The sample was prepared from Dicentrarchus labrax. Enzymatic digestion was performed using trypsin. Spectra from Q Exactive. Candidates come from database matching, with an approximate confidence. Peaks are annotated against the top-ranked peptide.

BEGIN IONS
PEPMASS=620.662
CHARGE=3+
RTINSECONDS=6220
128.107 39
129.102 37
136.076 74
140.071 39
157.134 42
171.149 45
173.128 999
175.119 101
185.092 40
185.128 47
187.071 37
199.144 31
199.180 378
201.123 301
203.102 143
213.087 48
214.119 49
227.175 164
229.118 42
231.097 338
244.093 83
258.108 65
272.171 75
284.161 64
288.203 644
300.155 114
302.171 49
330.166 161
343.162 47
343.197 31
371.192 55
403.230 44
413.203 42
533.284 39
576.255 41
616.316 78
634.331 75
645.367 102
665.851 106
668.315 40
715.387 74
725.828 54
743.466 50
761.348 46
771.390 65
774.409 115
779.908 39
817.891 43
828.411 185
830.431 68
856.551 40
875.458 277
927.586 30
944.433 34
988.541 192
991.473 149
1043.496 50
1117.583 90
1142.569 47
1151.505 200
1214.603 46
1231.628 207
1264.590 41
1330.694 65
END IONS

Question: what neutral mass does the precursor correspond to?
Subtract 1.00728 from the m/z and multiply the result by 3: 1858.964 Da.

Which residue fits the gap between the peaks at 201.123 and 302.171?
Observed difference: 101.048. Matching residue: threonine (T). Residue mass: 101.048.

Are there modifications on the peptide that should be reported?
Negative.

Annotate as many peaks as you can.
171.15 is int VV-CO | 173.13 is a2 | 175.12 is y1 | 199.14 is int VV | 201.12 is b2 | 203.10 is int TE-CO | 213.09 is int TE-H2O | 214.12 is int VN | 229.12 is int EV | 231.10 is int TE | 244.09 is int NE | 284.16 is b3-H2O | 288.20 is y2 | 302.17 is b3 | 330.17 is int TEV | 343.16 is int VNE | 403.23 is y3 | 413.20 is b4-H2O | 616.32 is y10 2+ | 645.37 is y5 | 665.85 is y11 2+ | 715.39 is y12 2+ | 771.39 is y13-NH3 2+ | 774.41 is y6 | 779.91 is y13 2+ | 830.43 is y14 2+ | 875.46 is y7 | 988.54 is y8 | 1117.58 is y9 | 1214.60 is y10-NH3 | 1231.63 is y10 | 1330.69 is y11

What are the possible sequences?
SLTEVVNELTENKDLR (confidence 0.99)
Further peaks fit a co-eluting peptide: LILADALC[Carbamidomethyl]YGHTFNPR, 3+, precursor 620.99. Ions: 227.18 is b2 | 272.17 is y2 | 533.28 is y4 | 634.33 is y5 | 828.41 is y7 | 991.47 is y8 | 1151.51 is y9 | 1264.59 is y10